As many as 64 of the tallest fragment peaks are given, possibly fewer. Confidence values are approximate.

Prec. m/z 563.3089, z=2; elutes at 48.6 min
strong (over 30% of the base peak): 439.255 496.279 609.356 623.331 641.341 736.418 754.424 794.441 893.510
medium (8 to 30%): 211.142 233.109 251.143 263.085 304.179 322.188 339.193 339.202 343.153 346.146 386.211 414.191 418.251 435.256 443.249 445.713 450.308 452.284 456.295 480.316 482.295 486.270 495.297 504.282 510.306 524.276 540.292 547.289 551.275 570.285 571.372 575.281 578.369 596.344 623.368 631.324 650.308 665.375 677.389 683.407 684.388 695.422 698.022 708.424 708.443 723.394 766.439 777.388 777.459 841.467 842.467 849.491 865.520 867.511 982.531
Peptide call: GVQPLLDAVVD
Posterior probability: 98%
Next best: none
Chemical formula: C50H84N12O17
Calculated monoisotopic mass: 1124.6077 Da
Error: -4.0 ppm
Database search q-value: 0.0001
From protein: Elongation factor G (fusA, B8H414)
Residues: 267-277
Taxon: Caulobacter vibrioides
Neutral mass: 1124.603 Da
Termini: one end was not made by the enzyme
Assigned peaks: b9 (893.510); b8 (794.441); y2 (233.109); y6 (631.324); y8 (841.467); a9 (865.520); b7 (723.394); b5 (495.297)

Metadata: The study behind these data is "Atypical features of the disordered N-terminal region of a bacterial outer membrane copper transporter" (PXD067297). Sample organism: Caulobacter vibrioides NA1000. Experimental condition: strain: NA1000; medium: PYE. The protein sample was treated with trypsin for digestion. Instrument: timsTOF Pro.